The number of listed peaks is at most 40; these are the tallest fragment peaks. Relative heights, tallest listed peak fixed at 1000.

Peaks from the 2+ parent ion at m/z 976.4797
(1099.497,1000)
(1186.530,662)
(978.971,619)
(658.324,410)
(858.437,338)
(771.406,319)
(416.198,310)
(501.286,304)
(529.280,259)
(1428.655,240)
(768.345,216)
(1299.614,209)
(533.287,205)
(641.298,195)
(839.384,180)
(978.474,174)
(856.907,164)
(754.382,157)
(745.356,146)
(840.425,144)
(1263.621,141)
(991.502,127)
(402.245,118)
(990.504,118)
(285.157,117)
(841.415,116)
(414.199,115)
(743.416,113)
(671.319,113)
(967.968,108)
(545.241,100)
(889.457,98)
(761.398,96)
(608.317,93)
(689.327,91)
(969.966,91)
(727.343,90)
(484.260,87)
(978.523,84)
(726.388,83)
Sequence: VGMGSGSIC(cam)ITQEVMAVGR
Probability: 0.90
Mods: carbamidomethylation on C9
Calculated monoisotopic mass: 1950.9325 Da
Precursor error: +6.3 ppm
Cleavages seen: 6 of 18
Order not fixed by the main ion series: V1-I8, C9-I10, E13-V14, A16-R19
Identified fragments:
y4: 402.245
y5 +M: 533.287
y7 +EV: 761.398
y8 +Q: 889.457
y9 +T: 990.504
y11 +C(cam)I: 1263.621
b8: 689.327
b8-H2O: 671.319
p-NH3^2: 967.968
y9 isotope: 991.502

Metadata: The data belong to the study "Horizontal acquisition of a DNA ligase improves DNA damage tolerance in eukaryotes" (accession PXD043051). Sampled organism(s): Adineta vaga. Sample details: material: whole animal soluble protein extract. Peptides were produced with trypsin as the protease. The measurements were made on timsTOF Pro.